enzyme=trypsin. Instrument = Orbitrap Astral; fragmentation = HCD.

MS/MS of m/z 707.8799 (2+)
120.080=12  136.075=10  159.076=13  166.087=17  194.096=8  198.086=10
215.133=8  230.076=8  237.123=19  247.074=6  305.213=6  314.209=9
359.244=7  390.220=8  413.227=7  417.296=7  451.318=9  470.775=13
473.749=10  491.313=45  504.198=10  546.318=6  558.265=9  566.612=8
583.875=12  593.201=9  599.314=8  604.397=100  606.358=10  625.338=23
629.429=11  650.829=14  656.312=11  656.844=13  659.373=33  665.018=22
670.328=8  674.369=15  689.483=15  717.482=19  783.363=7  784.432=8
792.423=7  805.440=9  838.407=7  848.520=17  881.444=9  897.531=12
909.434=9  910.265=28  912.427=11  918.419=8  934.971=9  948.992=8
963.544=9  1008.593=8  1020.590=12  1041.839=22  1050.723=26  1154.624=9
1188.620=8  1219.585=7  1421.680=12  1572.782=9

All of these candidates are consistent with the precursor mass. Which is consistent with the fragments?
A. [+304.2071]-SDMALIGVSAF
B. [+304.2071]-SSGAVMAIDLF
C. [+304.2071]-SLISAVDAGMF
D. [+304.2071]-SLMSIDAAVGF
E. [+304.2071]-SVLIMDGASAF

E: [+304.2071]-SVLIMDGASAF. Matched b and y ion counts: 2 for A, 1 for B, 1 for C, 1 for D and 7 for E.

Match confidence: near certain, 99%
Fragment annotation: 120.080 (F immonium), 166.087 (y_1), 237.123 (y_2), 305.213 (whole tag), 491.313 (b_2), 604.397 (b_3), 689.483 (a_4), 717.482 (b_4), 848.520 (b_5), 963.544 (b_6)